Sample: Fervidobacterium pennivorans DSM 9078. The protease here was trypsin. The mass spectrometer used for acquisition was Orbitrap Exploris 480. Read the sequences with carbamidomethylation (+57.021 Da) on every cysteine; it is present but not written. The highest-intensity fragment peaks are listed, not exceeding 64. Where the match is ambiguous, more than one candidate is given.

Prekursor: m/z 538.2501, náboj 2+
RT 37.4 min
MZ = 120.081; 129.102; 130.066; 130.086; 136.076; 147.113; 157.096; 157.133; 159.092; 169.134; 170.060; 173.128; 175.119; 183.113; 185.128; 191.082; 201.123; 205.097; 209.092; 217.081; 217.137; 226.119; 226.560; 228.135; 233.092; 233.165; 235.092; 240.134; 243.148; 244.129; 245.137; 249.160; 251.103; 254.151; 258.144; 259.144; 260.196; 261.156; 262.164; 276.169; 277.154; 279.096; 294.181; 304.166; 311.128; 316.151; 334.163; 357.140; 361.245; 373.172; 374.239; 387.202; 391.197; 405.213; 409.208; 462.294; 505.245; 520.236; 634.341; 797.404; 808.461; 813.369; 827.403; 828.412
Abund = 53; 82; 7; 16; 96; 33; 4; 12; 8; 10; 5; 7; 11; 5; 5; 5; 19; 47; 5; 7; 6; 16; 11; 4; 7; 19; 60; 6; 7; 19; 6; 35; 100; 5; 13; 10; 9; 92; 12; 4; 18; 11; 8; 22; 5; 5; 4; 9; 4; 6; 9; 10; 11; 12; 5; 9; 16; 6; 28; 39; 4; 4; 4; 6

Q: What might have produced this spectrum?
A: DYYGDTTIK (99%)

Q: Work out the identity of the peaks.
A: y1-H2O at 129.102, y1-NH3 at 130.086, Y immonium at 136.076, y1 at 147.113, a2 at 251.103, y2 at 260.196, b2 at 279.096, y3 at 361.245, y4 at 462.294, y6 at 634.341, y7 at 797.404